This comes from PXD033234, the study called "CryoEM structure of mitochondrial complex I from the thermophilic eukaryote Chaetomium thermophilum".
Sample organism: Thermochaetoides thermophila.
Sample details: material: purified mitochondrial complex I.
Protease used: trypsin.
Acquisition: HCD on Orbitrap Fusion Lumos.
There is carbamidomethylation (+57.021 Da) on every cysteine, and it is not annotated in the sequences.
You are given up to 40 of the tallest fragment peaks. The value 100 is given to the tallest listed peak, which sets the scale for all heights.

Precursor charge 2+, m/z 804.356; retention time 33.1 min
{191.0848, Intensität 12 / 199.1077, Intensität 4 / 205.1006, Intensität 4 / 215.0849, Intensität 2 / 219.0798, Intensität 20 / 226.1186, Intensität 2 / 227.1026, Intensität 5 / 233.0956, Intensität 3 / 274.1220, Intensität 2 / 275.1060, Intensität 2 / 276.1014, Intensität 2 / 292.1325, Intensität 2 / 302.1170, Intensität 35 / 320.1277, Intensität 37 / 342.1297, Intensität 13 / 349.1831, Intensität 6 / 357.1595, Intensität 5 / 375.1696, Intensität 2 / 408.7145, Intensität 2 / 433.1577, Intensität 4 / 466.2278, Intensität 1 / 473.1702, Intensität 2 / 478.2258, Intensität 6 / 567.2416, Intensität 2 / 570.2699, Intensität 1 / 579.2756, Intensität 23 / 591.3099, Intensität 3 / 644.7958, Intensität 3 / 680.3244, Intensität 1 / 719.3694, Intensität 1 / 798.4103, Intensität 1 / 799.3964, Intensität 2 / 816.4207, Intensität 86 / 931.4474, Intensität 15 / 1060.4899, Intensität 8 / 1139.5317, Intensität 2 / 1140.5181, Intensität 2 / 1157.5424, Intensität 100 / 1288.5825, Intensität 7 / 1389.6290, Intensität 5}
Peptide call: SMTMPEDPQIESSR
Match probability: 99%
PTMs: none
Elemental formula: C64H106N18O26S2
Theoretical neutral mass: 1606.6967 Da
Intensity explained: 97%
Backbone bonds with an ion: 10 of 13
Taxon: Chaetomium thermophilum
Precursor neutral mass: 1606.697 Da
Peak annotations: 191.0848: a2, 199.1077: int. PE-CO, 205.1006: int. MT-CO, 215.0849: int. MT-H2O, 219.0798: b2, 226.1186: int. PQ, 227.1026: int. PE, 233.0956: int. MT, 292.1325: a3, 302.1170: b3-H2O, 320.1277: b3, 342.1297: int. PED, 349.1831: y3, 408.7145: y7(2+), 433.1577: b4-H2O, 466.2278: y8(2+), 473.1702: int. MPED, 478.2258: y4, 567.2416: int. PEDPQ, 570.2699: y10-H2O(2+), 579.2756: y10(2+), 591.3099: y5, 644.7958: y11(2+), 680.3244: int. PEDPQI, 719.3694: y6, 798.4103: y7-H2O, 799.3964: y7-NH3, 816.4207: y7, 931.4474: y8, 1060.4899: y9, 1139.5317: y10-H2O, 1140.5181: y10-NH3, 1157.5424: y10, 1288.5825: y11, 1389.6290: y12